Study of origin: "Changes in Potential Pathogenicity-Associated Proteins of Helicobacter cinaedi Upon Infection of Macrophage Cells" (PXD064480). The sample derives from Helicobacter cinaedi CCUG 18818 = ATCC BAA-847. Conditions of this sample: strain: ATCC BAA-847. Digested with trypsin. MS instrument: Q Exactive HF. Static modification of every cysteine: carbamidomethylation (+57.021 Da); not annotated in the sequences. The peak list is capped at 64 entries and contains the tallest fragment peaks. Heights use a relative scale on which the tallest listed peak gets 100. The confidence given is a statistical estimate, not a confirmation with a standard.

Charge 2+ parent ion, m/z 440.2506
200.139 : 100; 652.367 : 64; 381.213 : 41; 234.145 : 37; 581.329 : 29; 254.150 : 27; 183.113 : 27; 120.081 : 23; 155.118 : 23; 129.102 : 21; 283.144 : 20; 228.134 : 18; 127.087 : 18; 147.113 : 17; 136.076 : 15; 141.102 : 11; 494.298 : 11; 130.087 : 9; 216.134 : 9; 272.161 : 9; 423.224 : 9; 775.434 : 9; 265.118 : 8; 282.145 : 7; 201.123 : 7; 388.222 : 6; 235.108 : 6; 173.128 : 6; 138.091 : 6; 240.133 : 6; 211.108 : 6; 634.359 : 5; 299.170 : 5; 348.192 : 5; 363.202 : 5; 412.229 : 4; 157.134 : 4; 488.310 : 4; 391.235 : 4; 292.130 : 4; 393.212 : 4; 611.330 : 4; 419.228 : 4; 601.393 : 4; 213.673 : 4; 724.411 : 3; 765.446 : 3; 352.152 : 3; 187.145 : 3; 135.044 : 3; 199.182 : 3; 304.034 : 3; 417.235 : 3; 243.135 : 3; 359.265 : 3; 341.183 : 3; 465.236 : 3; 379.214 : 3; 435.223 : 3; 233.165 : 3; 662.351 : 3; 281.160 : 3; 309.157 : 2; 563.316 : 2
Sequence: NLASLFSK
Assignment confidence: very strong, 99%
PTMs: none | Explained intensity: 71% | Bond coverage: 7 of 7 | Protein: Cysteine desulfurase (nifS, A0AAI8MPK4) | Species: Helicobacter cinaedi
Assignments: 120.081 -> imm. F, 129.102 -> y1-18, 130.087 -> y1-17, 147.113 -> y1, 173.128 -> int. SL-28, 183.113 -> int. SL-18, 200.139 -> a2, 201.123 -> int. SL, 211.108 -> b2-17, 216.134 -> y2-18, 228.134 -> b2, 234.145 -> y2, 235.108 -> int. FS, 254.150 -> int. LAS-18, 272.161 -> int. LAS, 281.160 -> b3-18, 282.145 -> b3-17, 299.170 -> b3, 348.192 -> int. SLF, 363.202 -> y3-18, 381.213 -> y3, 419.228 -> int. ASLF, 435.223 -> int. SLFS, 494.298 -> y4, 563.316 -> y5-18, 581.329 -> y5, 634.359 -> y6-18, 652.367 -> y6, 765.446 -> y7